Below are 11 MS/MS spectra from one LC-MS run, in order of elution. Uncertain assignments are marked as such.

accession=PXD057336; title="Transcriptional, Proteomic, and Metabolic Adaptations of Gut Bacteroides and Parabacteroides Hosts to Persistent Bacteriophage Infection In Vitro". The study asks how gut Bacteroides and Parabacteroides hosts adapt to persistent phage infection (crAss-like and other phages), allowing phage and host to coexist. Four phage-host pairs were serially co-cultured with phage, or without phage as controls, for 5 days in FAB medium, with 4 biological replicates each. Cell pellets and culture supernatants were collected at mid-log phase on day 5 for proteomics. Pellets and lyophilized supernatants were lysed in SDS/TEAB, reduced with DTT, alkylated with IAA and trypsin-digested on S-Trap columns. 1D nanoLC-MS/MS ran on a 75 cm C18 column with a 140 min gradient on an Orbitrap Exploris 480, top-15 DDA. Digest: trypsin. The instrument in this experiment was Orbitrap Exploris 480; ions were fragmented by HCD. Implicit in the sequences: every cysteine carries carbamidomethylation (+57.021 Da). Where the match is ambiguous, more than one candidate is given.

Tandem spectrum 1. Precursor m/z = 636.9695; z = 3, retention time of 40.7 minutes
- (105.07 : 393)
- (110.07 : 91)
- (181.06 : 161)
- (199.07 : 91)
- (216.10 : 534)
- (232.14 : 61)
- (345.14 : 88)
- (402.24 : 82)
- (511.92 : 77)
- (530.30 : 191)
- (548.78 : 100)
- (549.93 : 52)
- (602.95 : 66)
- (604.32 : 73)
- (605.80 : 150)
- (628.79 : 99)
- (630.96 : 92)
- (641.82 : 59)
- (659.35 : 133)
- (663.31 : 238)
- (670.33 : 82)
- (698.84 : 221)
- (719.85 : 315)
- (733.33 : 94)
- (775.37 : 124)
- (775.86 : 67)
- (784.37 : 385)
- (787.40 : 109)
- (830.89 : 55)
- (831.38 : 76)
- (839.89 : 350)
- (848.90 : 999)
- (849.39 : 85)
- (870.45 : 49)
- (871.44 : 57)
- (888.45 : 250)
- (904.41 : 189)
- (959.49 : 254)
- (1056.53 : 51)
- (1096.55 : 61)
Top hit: GGFGGHGGPGGPGGRPGGFGGGR
Confidence: 60%
Next best: something unlisted (40%)
Ions assigned:
- (105.07 : 393) none
- (110.07 : 91) immonium H
- (181.06 : 161) none
- (199.07 : 91) none
- (216.10 : 534) none
- (232.14 : 61) y2
- (345.14 : 88) none
- (402.24 : 82) none
- (511.92 : 77) none
- (530.30 : 191) none
- (548.78 : 100) none
- (549.93 : 52) y20+++
- (602.95 : 66) none
- (604.32 : 73) none
- (605.80 : 150) none
- (628.79 : 99) none
- (630.96 : 92) precursor-H2O+++
- (641.82 : 59) y15++
- (659.35 : 133) none
- (663.31 : 238) none
- (670.33 : 82) y16++
- (698.84 : 221) y17++
- (719.85 : 315) none
- (733.33 : 94) none
- (775.37 : 124) none
- (775.86 : 67) none
- (784.37 : 385) none
- (787.40 : 109) none
- (830.89 : 55) b21-NH3++
- (831.38 : 76) none
- (839.89 : 350) none
- (848.90 : 999) none
- (849.39 : 85) none
- (870.45 : 49) none
- (871.44 : 57) none
- (888.45 : 250) none
- (904.41 : 189) none
- (959.49 : 254) none
- (1056.53 : 51) none
- (1096.55 : 61) none
Probable co-eluting peptide: SQEEIDNHATQEGAGIGR (3+, m/z 637.96): 216.10 [b2], 345.14 [b3], 402.24 [y4], 530.30 [y6], 659.35 [y7], 787.40 [y8], 888.45 [y9], 959.49 [y10], 1096.55 [y11]

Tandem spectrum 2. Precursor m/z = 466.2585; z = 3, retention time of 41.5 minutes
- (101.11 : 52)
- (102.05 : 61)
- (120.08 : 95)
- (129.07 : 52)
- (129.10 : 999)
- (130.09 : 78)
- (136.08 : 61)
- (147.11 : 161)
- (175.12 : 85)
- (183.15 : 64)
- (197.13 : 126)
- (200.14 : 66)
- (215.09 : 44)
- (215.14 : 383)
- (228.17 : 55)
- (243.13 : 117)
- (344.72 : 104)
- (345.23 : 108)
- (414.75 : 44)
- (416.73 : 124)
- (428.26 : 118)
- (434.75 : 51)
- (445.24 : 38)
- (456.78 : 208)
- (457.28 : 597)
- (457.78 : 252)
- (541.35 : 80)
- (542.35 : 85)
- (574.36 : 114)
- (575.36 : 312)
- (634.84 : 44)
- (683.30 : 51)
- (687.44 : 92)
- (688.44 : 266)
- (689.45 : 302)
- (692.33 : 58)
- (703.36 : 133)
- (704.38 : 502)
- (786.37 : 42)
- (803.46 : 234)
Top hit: KSVVTGVEM[+15.9949]FRK
Confidence: 60%
Next best: something unlisted (40%)
Ions assigned:
- (101.11 : 52) a1
- (102.05 : 61) immonium E
- (120.08 : 95) immonium F
- (129.07 : 52) none
- (129.10 : 999) y1-H2O
- (130.09 : 78) y1-NH3
- (136.08 : 61) none
- (147.11 : 161) y1
- (175.12 : 85) none
- (183.15 : 64) none
- (197.13 : 126) none
- (200.14 : 66) none
- (215.09 : 44) none
- (215.14 : 383) none
- (228.17 : 55) none
- (243.13 : 117) none
- (344.72 : 104) none
- (345.23 : 108) none
- (414.75 : 44) none
- (416.73 : 124) none
- (428.26 : 118) none
- (434.75 : 51) none
- (445.24 : 38) none
- (456.78 : 208) none
- (457.28 : 597) none
- (457.78 : 252) none
- (541.35 : 80) none
- (542.35 : 85) none
- (574.36 : 114) none
- (575.36 : 312) none
- (634.84 : 44) y11++
- (683.30 : 51) none
- (687.44 : 92) none
- (688.44 : 266) none
- (689.45 : 302) none
- (692.33 : 58) none
- (703.36 : 133) none
- (704.38 : 502) none
- (786.37 : 42) none
- (803.46 : 234) none

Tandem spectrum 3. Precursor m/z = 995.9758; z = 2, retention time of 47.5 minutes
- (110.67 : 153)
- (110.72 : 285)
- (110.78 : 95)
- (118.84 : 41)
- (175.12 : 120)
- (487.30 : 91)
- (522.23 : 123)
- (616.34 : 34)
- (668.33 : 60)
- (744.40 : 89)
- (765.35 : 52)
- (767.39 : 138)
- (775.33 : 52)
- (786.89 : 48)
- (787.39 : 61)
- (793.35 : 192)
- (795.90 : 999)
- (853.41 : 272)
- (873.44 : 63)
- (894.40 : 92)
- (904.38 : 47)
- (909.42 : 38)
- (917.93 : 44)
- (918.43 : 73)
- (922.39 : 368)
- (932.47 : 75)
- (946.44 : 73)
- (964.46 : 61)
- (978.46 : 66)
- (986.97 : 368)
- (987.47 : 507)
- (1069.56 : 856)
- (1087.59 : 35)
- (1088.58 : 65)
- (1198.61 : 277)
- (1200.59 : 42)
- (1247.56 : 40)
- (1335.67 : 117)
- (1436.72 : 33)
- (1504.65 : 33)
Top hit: VGEDGPTHEPVEQEAQIR
Confidence: 99%
Modified residues: none
Ions assigned:
- (110.67 : 153) none
- (110.72 : 285) none
- (110.78 : 95) none
- (118.84 : 41) none
- (175.12 : 120) y1
- (487.30 : 91) y4
- (522.23 : 123) none
- (616.34 : 34) y5
- (668.33 : 60) y11++
- (744.40 : 89) y6
- (765.35 : 52) a8
- (767.39 : 138) y13++
- (775.33 : 52) b8-H2O
- (786.89 : 48) y14-H2O++
- (787.39 : 61) y14-NH3++
- (793.35 : 192) b8
- (795.90 : 999) y14++
- (853.41 : 272) y15++
- (873.44 : 63) y7
- (894.40 : 92) a9
- (904.38 : 47) b9-H2O
- (909.42 : 38) y16-NH3++
- (917.93 : 44) y16++
- (918.43 : 73) y16++ M+1
- (922.39 : 368) b9
- (932.47 : 75) none
- (946.44 : 73) y17++
- (964.46 : 61) none
- (978.46 : 66) none
- (986.97 : 368) precursor-H2O++
- (987.47 : 507) precursor-NH3++
- (1069.56 : 856) y9
- (1087.59 : 35) none
- (1088.58 : 65) none
- (1198.61 : 277) y10
- (1200.59 : 42) none
- (1247.56 : 40) b12
- (1335.67 : 117) y11
- (1436.72 : 33) y12
- (1504.65 : 33) b14

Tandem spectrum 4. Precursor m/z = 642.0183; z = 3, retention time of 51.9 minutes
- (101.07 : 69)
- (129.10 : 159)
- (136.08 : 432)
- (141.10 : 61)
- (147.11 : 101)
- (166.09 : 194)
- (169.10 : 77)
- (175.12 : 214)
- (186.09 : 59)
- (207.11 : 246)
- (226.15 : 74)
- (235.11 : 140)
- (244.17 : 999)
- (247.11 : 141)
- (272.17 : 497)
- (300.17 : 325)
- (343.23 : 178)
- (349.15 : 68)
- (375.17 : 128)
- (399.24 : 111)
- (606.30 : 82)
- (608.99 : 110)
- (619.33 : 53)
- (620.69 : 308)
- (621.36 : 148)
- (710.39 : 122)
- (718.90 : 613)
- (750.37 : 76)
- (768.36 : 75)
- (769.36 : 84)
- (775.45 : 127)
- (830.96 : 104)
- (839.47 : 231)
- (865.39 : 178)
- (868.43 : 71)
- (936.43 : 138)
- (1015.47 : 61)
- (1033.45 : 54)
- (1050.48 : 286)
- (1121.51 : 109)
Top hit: VM[+15.9949]QLPAERPALEEIRR
Confidence: 90%
Modified residues: oxidation on M2
Ions assigned:
- (101.07 : 69) immonium Q
- (129.10 : 159) none
- (136.08 : 432) none
- (141.10 : 61) none
- (147.11 : 101) none
- (166.09 : 194) none
- (169.10 : 77) none
- (175.12 : 214) y1
- (186.09 : 59) none
- (207.11 : 246) none
- (226.15 : 74) none
- (235.11 : 140) none
- (244.17 : 999) none
- (247.11 : 141) b2
- (272.17 : 497) none
- (300.17 : 325) none
- (343.23 : 178) none
- (349.15 : 68) none
- (375.17 : 128) b3
- (399.24 : 111) y6-H2O++
- (606.30 : 82) none
- (608.99 : 110) y15+++
- (619.33 : 53) none
- (620.69 : 308) precursor-CH4SO+++
- (621.36 : 148) none
- (710.39 : 122) y12-NH3++
- (718.90 : 613) y12++
- (750.37 : 76) none
- (768.36 : 75) b7-NH3
- (769.36 : 84) none
- (775.45 : 127) y13++
- (830.96 : 104) y14-NH3++
- (839.47 : 231) y14++
- (865.39 : 178) none
- (868.43 : 71) none
- (936.43 : 138) none
- (1015.47 : 61) none
- (1033.45 : 54) none
- (1050.48 : 286) none
- (1121.51 : 109) none
Probable co-eluting peptide: YANADMTELEK (2+, m/z 642.79): 147.11 [y1], 235.11 [b2], 349.15 [b3], 619.33 [y5], 750.37 [y6], 865.39 [y7], 936.43 [y8], 1050.48 [y9], 1121.51 [y10]

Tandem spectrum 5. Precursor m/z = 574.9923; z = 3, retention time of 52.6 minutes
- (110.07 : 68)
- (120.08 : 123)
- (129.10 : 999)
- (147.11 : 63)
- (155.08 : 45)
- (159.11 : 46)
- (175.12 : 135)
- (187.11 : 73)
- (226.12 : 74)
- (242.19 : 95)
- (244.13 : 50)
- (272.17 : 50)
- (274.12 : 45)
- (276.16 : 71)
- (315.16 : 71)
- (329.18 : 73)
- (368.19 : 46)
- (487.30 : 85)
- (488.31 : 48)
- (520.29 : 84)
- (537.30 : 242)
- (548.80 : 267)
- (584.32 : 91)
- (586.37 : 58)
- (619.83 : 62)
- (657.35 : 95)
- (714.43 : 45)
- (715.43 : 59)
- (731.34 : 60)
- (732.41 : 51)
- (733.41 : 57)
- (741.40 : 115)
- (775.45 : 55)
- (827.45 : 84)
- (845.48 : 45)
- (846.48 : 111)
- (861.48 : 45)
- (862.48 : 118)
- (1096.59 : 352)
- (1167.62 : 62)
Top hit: IKGSVAAPTAGLHFTPR
Confidence: 99%
Modified residues: none
Ions assigned:
- (110.07 : 68) immonium H
- (120.08 : 123) immonium F
- (129.10 : 999) none
- (147.11 : 63) none
- (155.08 : 45) none
- (159.11 : 46) none
- (175.12 : 135) y1
- (187.11 : 73) none
- (226.12 : 74) internal-GSV-H2O
- (242.19 : 95) b2
- (244.13 : 50) internal-GSV
- (272.17 : 50) y2
- (274.12 : 45) none
- (276.16 : 71) none
- (315.16 : 71) internal-GSVA
- (329.18 : 73) y5++
- (368.19 : 46) none
- (487.30 : 85) none
- (488.31 : 48) none
- (520.29 : 84) y4
- (537.30 : 242) y16+++
- (548.80 : 267) y10++
- (584.32 : 91) y11++
- (586.37 : 58) none
- (619.83 : 62) y12++
- (657.35 : 95) y5
- (714.43 : 45) none
- (715.43 : 59) none
- (731.34 : 60) none
- (732.41 : 51) none
- (733.41 : 57) none
- (741.40 : 115) y15++
- (775.45 : 55) none
- (827.45 : 84) y7
- (845.48 : 45) none
- (846.48 : 111) none
- (861.48 : 45) none
- (862.48 : 118) none
- (1096.59 : 352) y10
- (1167.62 : 62) y11

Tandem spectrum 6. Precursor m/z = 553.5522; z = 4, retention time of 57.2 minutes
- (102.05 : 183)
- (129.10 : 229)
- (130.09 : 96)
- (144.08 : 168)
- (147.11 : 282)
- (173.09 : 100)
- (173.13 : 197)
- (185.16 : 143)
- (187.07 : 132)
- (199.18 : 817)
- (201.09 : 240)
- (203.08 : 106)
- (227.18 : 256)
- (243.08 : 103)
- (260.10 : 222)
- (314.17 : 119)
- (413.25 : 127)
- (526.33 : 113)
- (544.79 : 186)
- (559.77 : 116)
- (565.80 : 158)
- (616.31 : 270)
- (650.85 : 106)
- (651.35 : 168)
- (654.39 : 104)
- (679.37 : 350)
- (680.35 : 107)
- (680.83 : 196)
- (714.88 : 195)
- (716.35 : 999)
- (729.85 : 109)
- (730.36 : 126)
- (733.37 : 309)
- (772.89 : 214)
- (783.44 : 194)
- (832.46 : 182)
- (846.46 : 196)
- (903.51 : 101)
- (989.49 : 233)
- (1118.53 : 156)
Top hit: KANVIAGEAGGITQHIGAYNVK
Confidence: 90%
Modified residues: none
Ions assigned:
- (102.05 : 183) immonium E
- (129.10 : 229) y1-H2O
- (130.09 : 96) y1-NH3
- (144.08 : 168) none
- (147.11 : 282) y1
- (173.09 : 100) none
- (173.13 : 197) none
- (185.16 : 143) none
- (187.07 : 132) none
- (199.18 : 817) none
- (201.09 : 240) none
- (203.08 : 106) none
- (227.18 : 256) none
- (243.08 : 103) none
- (260.10 : 222) none
- (314.17 : 119) none
- (413.25 : 127) b4
- (526.33 : 113) b5
- (544.79 : 186) none
- (559.77 : 116) none
- (565.80 : 158) y10++
- (616.31 : 270) none
- (650.85 : 106) y12++
- (651.35 : 168) y6
- (654.39 : 104) b7
- (679.37 : 350) y13++
- (680.35 : 107) none
- (680.83 : 196) none
- (714.88 : 195) y14++
- (716.35 : 999) none
- (729.85 : 109) none
- (730.36 : 126) none
- (733.37 : 309) none
- (772.89 : 214) none
- (783.44 : 194) b8
- (832.46 : 182) none
- (846.46 : 196) none
- (903.51 : 101) none
- (989.49 : 233) none
- (1118.53 : 156) none

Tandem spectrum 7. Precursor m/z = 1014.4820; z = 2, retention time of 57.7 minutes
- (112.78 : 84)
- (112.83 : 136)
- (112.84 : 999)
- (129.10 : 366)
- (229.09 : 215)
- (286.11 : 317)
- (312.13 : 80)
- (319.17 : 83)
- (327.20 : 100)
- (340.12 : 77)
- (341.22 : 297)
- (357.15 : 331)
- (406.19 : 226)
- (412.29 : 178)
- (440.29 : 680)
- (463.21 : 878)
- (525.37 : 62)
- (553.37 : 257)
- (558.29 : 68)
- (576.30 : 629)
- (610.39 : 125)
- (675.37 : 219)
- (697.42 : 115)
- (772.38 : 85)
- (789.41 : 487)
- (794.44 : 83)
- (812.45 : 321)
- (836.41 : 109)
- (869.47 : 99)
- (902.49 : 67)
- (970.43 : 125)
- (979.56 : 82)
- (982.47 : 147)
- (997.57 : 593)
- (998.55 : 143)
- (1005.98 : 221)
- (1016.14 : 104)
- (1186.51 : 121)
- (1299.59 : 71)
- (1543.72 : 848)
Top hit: NNGAKPFLTDCNTLYSGR
Confidence: 90%
Modified residues: only the fixed ones
Ions assigned:
- (112.78 : 84) none
- (112.83 : 136) none
- (112.84 : 999) none
- (129.10 : 366) none
- (229.09 : 215) b2
- (286.11 : 317) b3
- (312.13 : 80) none
- (319.17 : 83) none
- (327.20 : 100) none
- (340.12 : 77) b4-NH3
- (341.22 : 297) none
- (357.15 : 331) b4
- (406.19 : 226) none
- (412.29 : 178) none
- (440.29 : 680) none
- (463.21 : 878) none
- (525.37 : 62) none
- (553.37 : 257) none
- (558.29 : 68) none
- (576.30 : 629) none
- (610.39 : 125) none
- (675.37 : 219) none
- (697.42 : 115) none
- (772.38 : 85) none
- (789.41 : 487) none
- (794.44 : 83) none
- (812.45 : 321) none
- (836.41 : 109) y14++
- (869.47 : 99) none
- (902.49 : 67) none
- (970.43 : 125) none
- (979.56 : 82) none
- (982.47 : 147) none
- (997.57 : 593) none
- (998.55 : 143) none
- (1005.98 : 221) precursor-NH3++
- (1016.14 : 104) none
- (1186.51 : 121) y10
- (1299.59 : 71) y11
- (1543.72 : 848) y13

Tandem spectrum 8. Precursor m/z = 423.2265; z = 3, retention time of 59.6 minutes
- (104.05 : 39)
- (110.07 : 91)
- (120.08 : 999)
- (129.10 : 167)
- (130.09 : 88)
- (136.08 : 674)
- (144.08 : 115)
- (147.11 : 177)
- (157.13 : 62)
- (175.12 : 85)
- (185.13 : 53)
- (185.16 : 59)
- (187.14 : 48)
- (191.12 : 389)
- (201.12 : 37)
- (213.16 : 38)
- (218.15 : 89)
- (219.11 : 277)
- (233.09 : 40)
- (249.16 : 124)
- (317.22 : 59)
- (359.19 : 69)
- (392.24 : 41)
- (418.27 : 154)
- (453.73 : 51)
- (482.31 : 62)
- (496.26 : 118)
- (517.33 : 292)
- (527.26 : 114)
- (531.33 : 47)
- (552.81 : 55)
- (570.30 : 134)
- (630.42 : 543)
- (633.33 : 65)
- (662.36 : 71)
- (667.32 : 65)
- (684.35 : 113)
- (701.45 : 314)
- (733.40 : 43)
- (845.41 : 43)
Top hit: YITDRFLPDK
Confidence: 90%
Modified residues: none
Ions assigned:
- (104.05 : 39) none
- (110.07 : 91) none
- (120.08 : 999) immonium F
- (129.10 : 167) y1-H2O
- (130.09 : 88) y1-NH3
- (136.08 : 674) immonium Y
- (144.08 : 115) none
- (147.11 : 177) y1
- (157.13 : 62) none
- (175.12 : 85) none
- (185.13 : 53) none
- (185.16 : 59) none
- (187.14 : 48) none
- (191.12 : 389) none
- (201.12 : 37) none
- (213.16 : 38) none
- (218.15 : 89) none
- (219.11 : 277) none
- (233.09 : 40) none
- (249.16 : 124) a2
- (317.22 : 59) none
- (359.19 : 69) y3
- (392.24 : 41) none
- (418.27 : 154) none
- (453.73 : 51) none
- (482.31 : 62) none
- (496.26 : 118) y8++
- (517.33 : 292) none
- (527.26 : 114) none
- (531.33 : 47) none
- (552.81 : 55) y9++
- (570.30 : 134) none
- (630.42 : 543) none
- (633.33 : 65) none
- (662.36 : 71) none
- (667.32 : 65) none
- (684.35 : 113) none
- (701.45 : 314) none
- (733.40 : 43) none
- (845.41 : 43) none

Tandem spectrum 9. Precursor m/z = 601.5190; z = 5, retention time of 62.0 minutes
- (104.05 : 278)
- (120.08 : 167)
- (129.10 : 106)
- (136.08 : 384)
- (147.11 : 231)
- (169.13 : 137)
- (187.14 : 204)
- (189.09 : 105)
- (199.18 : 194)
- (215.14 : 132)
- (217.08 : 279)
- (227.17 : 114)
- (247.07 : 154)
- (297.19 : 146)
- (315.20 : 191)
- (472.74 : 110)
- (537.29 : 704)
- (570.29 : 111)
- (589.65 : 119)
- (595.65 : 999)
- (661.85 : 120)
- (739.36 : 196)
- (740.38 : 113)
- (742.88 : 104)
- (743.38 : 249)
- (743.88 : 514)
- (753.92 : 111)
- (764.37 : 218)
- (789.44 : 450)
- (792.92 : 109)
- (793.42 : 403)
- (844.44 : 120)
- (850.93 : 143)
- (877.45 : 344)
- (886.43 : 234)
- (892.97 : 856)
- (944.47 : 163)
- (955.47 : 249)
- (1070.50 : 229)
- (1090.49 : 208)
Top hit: LTNGKEVNSYIPGEGHNLQEHSIVLVR
Confidence: 60%
Next best: something unlisted (40%)
Ions assigned:
- (104.05 : 278) none
- (120.08 : 167) none
- (129.10 : 106) none
- (136.08 : 384) immonium Y
- (147.11 : 231) none
- (169.13 : 137) none
- (187.14 : 204) a2
- (189.09 : 105) none
- (199.18 : 194) none
- (215.14 : 132) b2
- (217.08 : 279) none
- (227.17 : 114) none
- (247.07 : 154) none
- (297.19 : 146) none
- (315.20 : 191) none
- (472.74 : 110) none
- (537.29 : 704) none
- (570.29 : 111) none
- (589.65 : 119) none
- (595.65 : 999) y16+++
- (661.85 : 120) none
- (739.36 : 196) none
- (740.38 : 113) none
- (742.88 : 104) b14-H2O++
- (743.38 : 249) none
- (743.88 : 514) none
- (753.92 : 111) none
- (764.37 : 218) none
- (789.44 : 450) none
- (792.92 : 109) none
- (793.42 : 403) none
- (844.44 : 120) y15++
- (850.93 : 143) none
- (877.45 : 344) none
- (886.43 : 234) none
- (892.97 : 856) y16++
- (944.47 : 163) none
- (955.47 : 249) none
- (1070.50 : 229) none
- (1090.49 : 208) none

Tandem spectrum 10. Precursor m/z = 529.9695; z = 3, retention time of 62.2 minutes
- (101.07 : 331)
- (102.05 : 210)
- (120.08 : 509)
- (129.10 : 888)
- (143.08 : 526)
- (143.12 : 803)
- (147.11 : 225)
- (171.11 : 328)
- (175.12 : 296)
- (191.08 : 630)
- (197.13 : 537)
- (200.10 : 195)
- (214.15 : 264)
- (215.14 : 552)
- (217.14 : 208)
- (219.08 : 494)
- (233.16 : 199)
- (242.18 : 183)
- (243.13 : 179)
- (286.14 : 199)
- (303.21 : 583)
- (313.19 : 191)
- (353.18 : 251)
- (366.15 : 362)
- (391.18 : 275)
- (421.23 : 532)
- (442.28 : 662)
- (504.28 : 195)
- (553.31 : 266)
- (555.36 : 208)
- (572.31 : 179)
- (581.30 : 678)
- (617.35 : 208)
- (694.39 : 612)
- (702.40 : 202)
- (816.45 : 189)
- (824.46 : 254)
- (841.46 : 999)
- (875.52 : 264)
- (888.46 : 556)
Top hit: QLQITESTADILKK
Confidence: 60%
Next best: something unlisted (40%)
Ions assigned:
- (101.07 : 331) a1
- (102.05 : 210) immonium E
- (120.08 : 509) none
- (129.10 : 888) y1-H2O
- (143.08 : 526) none
- (143.12 : 803) none
- (147.11 : 225) y1
- (171.11 : 328) none
- (175.12 : 296) none
- (191.08 : 630) none
- (197.13 : 537) none
- (200.10 : 195) none
- (214.15 : 264) a2
- (215.14 : 552) none
- (217.14 : 208) none
- (219.08 : 494) none
- (233.16 : 199) none
- (242.18 : 183) none
- (243.13 : 179) none
- (286.14 : 199) none
- (303.21 : 583) none
- (313.19 : 191) none
- (353.18 : 251) b3-NH3
- (366.15 : 362) none
- (391.18 : 275) none
- (421.23 : 532) none
- (442.28 : 662) none
- (504.28 : 195) none
- (553.31 : 266) y10++
- (555.36 : 208) none
- (572.31 : 179) none
- (581.30 : 678) none
- (617.35 : 208) none
- (694.39 : 612) none
- (702.40 : 202) none
- (816.45 : 189) none
- (824.46 : 254) none
- (841.46 : 999) none
- (875.52 : 264) y8
- (888.46 : 556) none

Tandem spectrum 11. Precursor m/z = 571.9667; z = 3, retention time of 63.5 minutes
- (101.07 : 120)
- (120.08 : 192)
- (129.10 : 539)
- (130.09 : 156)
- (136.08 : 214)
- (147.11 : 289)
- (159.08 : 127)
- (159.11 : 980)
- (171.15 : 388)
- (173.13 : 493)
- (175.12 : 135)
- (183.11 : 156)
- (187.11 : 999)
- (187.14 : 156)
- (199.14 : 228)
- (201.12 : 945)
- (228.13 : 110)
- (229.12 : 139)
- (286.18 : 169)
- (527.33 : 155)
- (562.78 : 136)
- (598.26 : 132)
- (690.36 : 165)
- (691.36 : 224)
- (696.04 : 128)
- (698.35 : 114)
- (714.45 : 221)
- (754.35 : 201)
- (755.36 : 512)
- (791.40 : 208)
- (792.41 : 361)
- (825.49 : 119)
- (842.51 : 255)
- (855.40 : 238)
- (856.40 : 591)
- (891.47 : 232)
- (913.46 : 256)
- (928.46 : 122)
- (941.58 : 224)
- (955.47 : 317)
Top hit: GEGAM[+15.9949]DAANILKPALAR
Confidence: 60%
Next best: something unlisted (40%)
Ions assigned:
- (101.07 : 120) none
- (120.08 : 192) none
- (129.10 : 539) none
- (130.09 : 156) none
- (136.08 : 214) none
- (147.11 : 289) none
- (159.08 : 127) a2
- (159.11 : 980) none
- (171.15 : 388) none
- (173.13 : 493) none
- (175.12 : 135) y1
- (183.11 : 156) none
- (187.11 : 999) none
- (187.14 : 156) none
- (199.14 : 228) none
- (201.12 : 945) none
- (228.13 : 110) none
- (229.12 : 139) none
- (286.18 : 169) none
- (527.33 : 155) y5
- (562.78 : 136) none
- (598.26 : 132) none
- (690.36 : 165) none
- (691.36 : 224) none
- (696.04 : 128) none
- (698.35 : 114) none
- (714.45 : 221) none
- (754.35 : 201) none
- (755.36 : 512) none
- (791.40 : 208) none
- (792.41 : 361) none
- (825.49 : 119) none
- (842.51 : 255) none
- (855.40 : 238) none
- (856.40 : 591) none
- (891.47 : 232) none
- (913.46 : 256) none
- (928.46 : 122) none
- (941.58 : 224) none
- (955.47 : 317) none